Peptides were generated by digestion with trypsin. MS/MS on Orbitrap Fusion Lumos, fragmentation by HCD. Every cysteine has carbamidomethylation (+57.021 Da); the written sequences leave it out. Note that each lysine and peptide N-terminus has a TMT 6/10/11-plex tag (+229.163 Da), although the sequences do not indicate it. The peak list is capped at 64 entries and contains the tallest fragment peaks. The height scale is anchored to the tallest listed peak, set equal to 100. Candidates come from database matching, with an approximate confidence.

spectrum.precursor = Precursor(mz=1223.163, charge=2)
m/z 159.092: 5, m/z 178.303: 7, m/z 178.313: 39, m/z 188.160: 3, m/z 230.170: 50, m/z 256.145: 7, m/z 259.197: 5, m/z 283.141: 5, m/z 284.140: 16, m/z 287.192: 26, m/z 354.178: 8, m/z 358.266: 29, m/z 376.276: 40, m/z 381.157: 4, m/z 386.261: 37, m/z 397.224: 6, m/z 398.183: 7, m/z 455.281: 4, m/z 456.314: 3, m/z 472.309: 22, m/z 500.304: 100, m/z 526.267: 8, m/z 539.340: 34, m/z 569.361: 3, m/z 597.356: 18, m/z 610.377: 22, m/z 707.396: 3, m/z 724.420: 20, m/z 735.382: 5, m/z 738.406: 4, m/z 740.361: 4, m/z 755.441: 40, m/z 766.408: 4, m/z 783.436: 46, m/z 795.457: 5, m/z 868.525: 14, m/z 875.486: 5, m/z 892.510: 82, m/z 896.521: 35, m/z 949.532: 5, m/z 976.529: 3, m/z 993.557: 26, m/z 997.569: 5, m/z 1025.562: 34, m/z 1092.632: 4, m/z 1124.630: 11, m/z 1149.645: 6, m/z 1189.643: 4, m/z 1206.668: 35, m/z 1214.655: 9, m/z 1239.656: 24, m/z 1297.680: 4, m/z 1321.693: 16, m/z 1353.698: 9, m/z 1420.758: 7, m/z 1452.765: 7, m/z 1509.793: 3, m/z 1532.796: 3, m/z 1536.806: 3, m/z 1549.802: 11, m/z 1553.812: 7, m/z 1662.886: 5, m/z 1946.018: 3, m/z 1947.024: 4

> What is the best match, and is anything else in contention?
GVNPWIEVDGGVTPANAYK (99%)

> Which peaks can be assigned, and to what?
- 159.092: imm(W)
- 230.170: tag ion
- 256.145: int PW-CO
- 259.197: a1+
- 283.141: int PAN
- 284.140: int PW
- 287.192: b1+
- 354.178: int PANA
- 358.266: a2+
- 376.276: y1+
- 386.261: b2+
- 397.224: int PWI
- 398.183: int NPW
- 472.309: a3+
- 500.304: b3+
- 526.267: int PWIE
- 539.340: y2+
- 569.361: a4+
- 597.356: b4+
- 610.377: y3+
- 707.396: y4-NH3+
- 724.420: y4+
- 740.361: int PWIEVD
- 755.441: a5+
- 766.408: b5-NH3+
- 783.436: b5+
- 795.457: y5+
- 868.525: a6+
- 875.486: y6-NH3+
- 892.510: y6+
- 896.521: b6+
- 976.529: y7-NH3+
- 993.557: y7+
- 997.569: a7+
- 1025.562: b7+
- 1092.632: y8+
- 1124.630: b8+
- 1149.645: y9+
- 1189.643: y10-NH3+
- 1206.668: y10+
- 1214.655: precursor-NH3++
- 1239.656: b9+
- 1321.693: y11+
- 1353.698: b11+
- 1420.758: y12+
- 1452.765: b12+
- 1549.802: y13+
- 1553.812: b13+
- 1662.886: y14+
- 1946.018: y16+
- 1947.024: y16+ M+1

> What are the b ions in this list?
b1, b2, b3, b4, b5, b6, b7, b8, b9, b11, b12 and b13.

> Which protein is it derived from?
Ribulose-5-phosphate-3-epimerase, chloroplastic (RPE, Q9SAU2), residues 224 to 242; number of other genes with the same peptide: 1.